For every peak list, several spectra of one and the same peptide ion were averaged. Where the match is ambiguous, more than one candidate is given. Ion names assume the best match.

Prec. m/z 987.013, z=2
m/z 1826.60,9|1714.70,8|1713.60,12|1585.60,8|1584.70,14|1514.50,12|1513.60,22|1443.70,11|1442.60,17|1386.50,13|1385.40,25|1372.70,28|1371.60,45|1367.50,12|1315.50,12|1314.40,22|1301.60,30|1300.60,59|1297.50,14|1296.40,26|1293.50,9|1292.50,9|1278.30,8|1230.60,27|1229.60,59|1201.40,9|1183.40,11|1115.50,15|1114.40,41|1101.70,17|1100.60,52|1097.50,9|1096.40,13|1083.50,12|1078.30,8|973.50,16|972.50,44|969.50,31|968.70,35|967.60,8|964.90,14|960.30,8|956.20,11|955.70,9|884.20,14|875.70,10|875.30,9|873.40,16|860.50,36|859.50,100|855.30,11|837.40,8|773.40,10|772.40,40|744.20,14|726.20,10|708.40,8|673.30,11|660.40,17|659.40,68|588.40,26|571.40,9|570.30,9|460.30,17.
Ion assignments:
460.30,y4
588.40,y5
659.40,y6
772.40,y7
859.50,y8
972.50,y9
1100.60,y10
1229.60,y11
1300.60,y12
1371.60,y13
1442.60,y14
673.30,b7
744.20,b8
873.40,b9
1114.40,b11
1201.40,b12
1314.40,b13
1513.60,b15
1584.70,b16
1713.60,b17
570.30,y5-H2O
1083.50,y10-NH3
726.20,b8-H2O
855.30,b9-H2O
1096.40,b11-H2O
1183.40,b12-H2O
1367.50,b14-H2O
660.40,y6 iso1
773.40,y7 iso1
860.50,y8 iso1
973.50,y9 iso1
1097.50,b11-H2O iso1
1101.70,y10 iso1
1115.50,b11 iso1
1230.60,y11 iso1
1301.60,y12 iso1
1315.50,b13 iso1
1372.70,y13 iso1
1443.70,y14 iso1
1514.50,b15 iso1
1585.60,b16 iso1
1714.70,b17 iso1
Best match: VSTDQAAAEQLSLAQAELK (confidence 99%)
Elemental formula: C83H141N23O32 | Residues whose order the peaks leave open: V1-Q5, L18-K19

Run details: Taxonomy: Rattus norvegicus. Fragmentation used: CID. Expect fragment mass errors of up to 0.5 m/z.